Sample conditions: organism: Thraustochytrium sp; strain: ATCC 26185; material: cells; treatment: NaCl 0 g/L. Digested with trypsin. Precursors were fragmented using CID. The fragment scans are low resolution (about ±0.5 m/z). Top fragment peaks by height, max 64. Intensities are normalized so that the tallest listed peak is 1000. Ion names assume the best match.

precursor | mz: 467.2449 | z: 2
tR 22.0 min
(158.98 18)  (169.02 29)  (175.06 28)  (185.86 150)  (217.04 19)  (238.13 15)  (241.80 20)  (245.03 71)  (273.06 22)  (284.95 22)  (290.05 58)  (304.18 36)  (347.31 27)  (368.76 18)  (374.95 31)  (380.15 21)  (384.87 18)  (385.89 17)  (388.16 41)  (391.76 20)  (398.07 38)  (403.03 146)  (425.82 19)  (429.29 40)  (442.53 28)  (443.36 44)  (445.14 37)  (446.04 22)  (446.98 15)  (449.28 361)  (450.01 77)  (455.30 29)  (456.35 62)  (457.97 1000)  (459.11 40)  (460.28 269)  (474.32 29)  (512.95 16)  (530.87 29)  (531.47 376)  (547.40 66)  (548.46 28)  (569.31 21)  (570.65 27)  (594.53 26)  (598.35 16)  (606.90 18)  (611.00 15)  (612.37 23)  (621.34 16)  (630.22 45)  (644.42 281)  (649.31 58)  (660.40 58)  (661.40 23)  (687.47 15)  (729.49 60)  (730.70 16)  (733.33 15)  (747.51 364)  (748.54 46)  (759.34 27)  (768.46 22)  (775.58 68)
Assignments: 175.06: y1+; 304.18: y2+; 460.28: y4+; 531.47: y5+; 644.42: y6+; 775.58: y7+; 290.05: b3+; 474.32: b5+; 630.22: b7+; 759.34: b8+; 456.35: b5-H2O+; 612.37: b7-H2O+; 403.03: y3+ or b4+; 457.97: p-H2O++
First choice: TGMLAGVER, 0.99
Modified residues: none; Precursor mass error: +0.3 ppm; Share of listed intensity explained: 52%; Bond coverage: 6 of 8; Stretches of unproven order: T1-G2, G6-V7